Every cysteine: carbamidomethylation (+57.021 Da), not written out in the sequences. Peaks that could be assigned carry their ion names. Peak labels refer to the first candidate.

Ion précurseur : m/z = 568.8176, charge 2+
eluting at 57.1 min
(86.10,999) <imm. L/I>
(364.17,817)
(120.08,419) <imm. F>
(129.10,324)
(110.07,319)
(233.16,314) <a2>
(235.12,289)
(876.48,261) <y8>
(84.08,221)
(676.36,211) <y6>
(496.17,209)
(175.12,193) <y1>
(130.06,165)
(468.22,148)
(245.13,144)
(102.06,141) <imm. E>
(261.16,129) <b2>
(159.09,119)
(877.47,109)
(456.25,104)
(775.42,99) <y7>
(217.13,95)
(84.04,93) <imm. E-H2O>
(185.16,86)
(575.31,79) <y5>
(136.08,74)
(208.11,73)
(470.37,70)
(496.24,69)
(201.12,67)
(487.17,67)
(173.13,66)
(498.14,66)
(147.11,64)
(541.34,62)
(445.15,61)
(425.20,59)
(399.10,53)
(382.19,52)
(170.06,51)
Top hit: IFTVTSLAER, probability 99%
PTMs: none; Calculated monoisotopic mass: 1135.6237 Da; Precursor error: -2.7 ppm; Matched intensity: 42%; Bonds covered: 5 of 9; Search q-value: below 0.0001; Protein match: AMP-dependent synthetase and ligase (NITMOv2_2743, A0A0K2GDX8); Observed mass: 1135.621 Da

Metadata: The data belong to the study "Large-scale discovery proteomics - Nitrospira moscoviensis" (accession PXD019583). The origin of the sample is Nitrospira moscoviensis. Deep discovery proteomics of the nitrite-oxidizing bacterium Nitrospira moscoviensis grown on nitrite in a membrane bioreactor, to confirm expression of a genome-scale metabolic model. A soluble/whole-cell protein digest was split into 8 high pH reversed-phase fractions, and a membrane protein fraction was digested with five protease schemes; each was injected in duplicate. Recorded for this sample: run type: fraction series; strain: M-1; genome: NZ_CP011801.1; material: cells; medium: NOB mineral salts medium with nitrite; setting: membrane bioreactor, steady state; extract: soluble protein fraction, high pH reversed-phase fractionated; fraction: high pH fraction 6. The peptides come from proteins digested with trypsin. Acquisition instrument: Q Exactive.